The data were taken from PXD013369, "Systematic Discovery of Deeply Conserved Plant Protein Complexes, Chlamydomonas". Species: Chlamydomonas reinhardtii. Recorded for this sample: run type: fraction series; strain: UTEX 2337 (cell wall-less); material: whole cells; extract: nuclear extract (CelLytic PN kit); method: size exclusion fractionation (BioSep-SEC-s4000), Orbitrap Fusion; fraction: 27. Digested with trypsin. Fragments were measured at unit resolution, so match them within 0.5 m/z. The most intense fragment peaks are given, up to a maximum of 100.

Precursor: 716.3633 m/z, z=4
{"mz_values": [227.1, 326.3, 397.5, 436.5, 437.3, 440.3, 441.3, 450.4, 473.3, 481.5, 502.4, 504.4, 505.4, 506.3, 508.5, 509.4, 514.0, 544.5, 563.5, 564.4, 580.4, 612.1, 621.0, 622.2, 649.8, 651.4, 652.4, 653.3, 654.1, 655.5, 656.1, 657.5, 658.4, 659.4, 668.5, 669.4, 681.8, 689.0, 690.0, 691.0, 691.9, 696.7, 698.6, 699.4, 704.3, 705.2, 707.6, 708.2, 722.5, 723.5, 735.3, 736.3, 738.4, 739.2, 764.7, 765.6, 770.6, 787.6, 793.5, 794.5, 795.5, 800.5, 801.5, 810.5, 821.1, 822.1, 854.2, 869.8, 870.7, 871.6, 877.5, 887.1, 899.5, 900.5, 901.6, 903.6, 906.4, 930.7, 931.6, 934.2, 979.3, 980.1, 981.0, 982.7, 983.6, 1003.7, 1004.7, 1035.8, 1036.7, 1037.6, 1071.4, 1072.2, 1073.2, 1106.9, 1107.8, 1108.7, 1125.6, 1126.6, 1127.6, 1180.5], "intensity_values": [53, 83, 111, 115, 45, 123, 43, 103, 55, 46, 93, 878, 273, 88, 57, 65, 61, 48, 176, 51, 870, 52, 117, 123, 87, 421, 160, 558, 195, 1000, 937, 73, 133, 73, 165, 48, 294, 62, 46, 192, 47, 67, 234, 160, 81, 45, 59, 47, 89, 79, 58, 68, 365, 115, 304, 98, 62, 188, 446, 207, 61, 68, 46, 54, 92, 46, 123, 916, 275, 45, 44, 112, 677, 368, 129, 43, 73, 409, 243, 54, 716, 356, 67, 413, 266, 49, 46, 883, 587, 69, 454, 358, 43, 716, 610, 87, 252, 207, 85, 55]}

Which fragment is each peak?
504.4 = y4, 651.4 = y5, 326.3 = y5(2+), 722.5 = y6, 793.5 = y7, 397.5 = y7(2+), 1003.7 = y9, 502.4 = y9(2+), 707.6 = y13(2+), 764.7 = y15(2+), 821.1 = y16(2+), 869.8 = y17(2+), 580.4 = y17(3+), 934.2 = y18(2+), 982.7 = y19(2+), 655.5 = y19(3+), 854.2 = y24(3+), 887.1 = y25(3+), 800.5 = b7, 899.5 = b8, 450.4 = b8(2+), 1125.6 = b10, 563.5 = b10(2+), 668.5 = b12(2+), 930.7 = b18(2+), 979.3 = b19(2+), 653.3 = b19(3+), 1035.8 = b20(2+), 691.0 = b20(3+), 1071.4 = b21(2+), 1106.9 = b22(2+), 738.4 = b22(3+), 704.3 = y6-H2O, 698.6 = y13-H2O(2+), 505.4 = y4 13C, 652.4 = y5 13C, 705.2 = y6-H2O 13C, 794.5 = y7 13C, 801.5 = b7 13C, 900.5 = b8 13C, 1126.6 = b10 13C

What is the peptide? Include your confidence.
FGVMDHIVPEPLGGAHSDPLAAFPM(ox)IK
Posterior probability: 99%

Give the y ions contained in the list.
y4, y5, y6, y7, y9, y13, y15, y16, y17, y18, y19, y24 and y25.

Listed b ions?
b7, b8, b10, b12, b18, b19, b20, b21 and b22.

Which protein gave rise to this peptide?
acetyl-CoA carboxytransferase (CHLRE_12g519100v5, A8J646), residues 325 to 351.